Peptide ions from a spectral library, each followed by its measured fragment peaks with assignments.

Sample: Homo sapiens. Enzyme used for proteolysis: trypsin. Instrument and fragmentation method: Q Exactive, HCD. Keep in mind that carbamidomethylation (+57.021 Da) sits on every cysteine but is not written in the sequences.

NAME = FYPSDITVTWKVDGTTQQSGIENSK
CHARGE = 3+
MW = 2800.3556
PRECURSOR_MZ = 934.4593
193.097/6%
201.123/14% <int TV>
213.087/5%
215.139/7% <int IT>
230.114/5% <y4-H2O++>
234.145/6% <y2>
244.166/5%
272.069/6%
278.114/5%
282.109/6% <int PSD-H2O>
283.144/100% <a2>
300.119/50% <int PSD>
311.139/23% <b2>
312.155/6%
331.163/6% <y3-NH3>
340.165/6%
341.218/27%
348.188/18% <y3>
385.208/17%
395.198/6%
413.204/31% <int PSDI>
442.692/6%
477.235/27% <y4>
478.232/13%
496.240/13%
514.249/14% <int PSDIT>
595.311/7%
613.324/7%
623.352/12%
647.336/23% <y6>
734.365/24% <y7>
748.383/15%
796.394/5% <y15++>
825.415/6%
831.413/20%
845.397/7% <y8-NH3>
849.440/12%
853.414/15%
862.434/13% <y8>
939.959/6% <y17++>
940.452/22%
959.471/6%
981.487/13%
989.497/7% <y18++>
990.483/21% <y9>
1028.522/6%
1040.015/25% <y19++>
1047.483/6%
1091.524/12% <y10>
1154.581/14% <b21-NH3++>
1197.589/17% <y22++>
1198.092/29% <y22++ isotope>
1237.614/7% <y23-NH3++>
1238.610/13%
1246.128/48% <y23++>
1247.112/44%
1249.604/27% <y12>
1251.612/13%
1364.628/24% <y13>
1446.691/7% <y14-NH3>
1463.701/23% <y14>
1591.780/18% <y15>
1686.283/7%
1878.909/6% <y17>
Probability correct: 0.99

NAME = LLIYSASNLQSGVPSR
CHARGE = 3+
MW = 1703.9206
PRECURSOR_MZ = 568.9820
120.081/10%
129.103/8% <int GV-CO>
136.076/22% <imm. Y>
157.097/8% <int GV>
159.076/6% <int SA>
171.149/8%
175.119/14% <y1>
180.106/5% <y3++>
183.150/4%
185.092/9% <int PS>
187.145/4%
199.181/57% <a2>
201.124/11%
215.140/2%
224.104/4%
227.176/60% <b2>
229.119/11%
242.114/8%
245.127/4% <y2-NH3>
249.160/11% <int IY-CO>
262.152/2% <y2>
277.155/8% <int IY>
279.098/6%
284.161/4% <int VPS>
292.129/2%
296.197/4%
313.187/9%
328.186/4%
340.259/14% <b3>
341.184/9% <int SGVP>
342.177/28% <y3-NH3>
350.193/40%
359.204/58% <y3>
392.181/8%
409.283/5%
458.274/6% <y4>
460.245/2%
503.323/2% <b4>
505.270/5%
515.295/46% <y5>
592.306/5%
602.327/90% <y6>
604.861/6%
612.313/5%
618.345/5%
627.391/2%
633.372/6%
655.355/2%
661.388/4% <b6>
663.341/6%
673.365/20%
681.370/11%
683.356/5%
699.379/100%
717.354/5%
731.374/5% <y14-NH3++>
755.449/5%
786.448/5%
813.452/6%
831.466/5%
857.442/6%
868.533/7%
899.495/5%
1202.610/4% <y12>
Probability correct: 0.99